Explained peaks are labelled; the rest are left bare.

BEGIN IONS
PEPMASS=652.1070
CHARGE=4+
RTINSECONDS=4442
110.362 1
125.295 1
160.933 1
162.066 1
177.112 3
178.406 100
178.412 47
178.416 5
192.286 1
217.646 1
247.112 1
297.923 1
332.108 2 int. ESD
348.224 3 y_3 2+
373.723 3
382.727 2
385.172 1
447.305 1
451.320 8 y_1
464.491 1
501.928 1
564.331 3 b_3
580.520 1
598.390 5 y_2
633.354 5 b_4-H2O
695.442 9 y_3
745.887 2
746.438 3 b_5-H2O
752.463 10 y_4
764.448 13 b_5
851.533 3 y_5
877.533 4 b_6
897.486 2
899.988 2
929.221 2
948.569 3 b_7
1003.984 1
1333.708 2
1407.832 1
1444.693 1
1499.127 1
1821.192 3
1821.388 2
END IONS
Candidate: (tmtpro)-STASLLATQESDVM(ox)VGPFK(tmtpro)
Assignment confidence: firm
Calculated monoisotopic mass: 2604.3966 Da
Cleavages seen: 9 of 18
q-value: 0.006
From protein: PALM2-AKAP2 fusion protein (PALM2AKAP2, Q9Y2D5)
Position in protein: 923-941
Species: Homo sapiens
Residues whose order the peaks leave open: S1-A3, S4-L5, T8-M14

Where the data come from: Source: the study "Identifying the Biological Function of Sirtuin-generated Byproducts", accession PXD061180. The biological source of the sample is Homo sapiens. Sample details: strain: HCT116; material: cell lysate; extract: soluble fraction after 48-58 °C heat gradient; multiplexed treatments: water control, O-acetyl-ADP-ribose, ADP-ribose, nicotinamide, NAD, AMP (1 mM each). Enzymatic digestion was performed using trypsin. Recorded with HCD fragmentation (instrument: Orbitrap Fusion Lumos).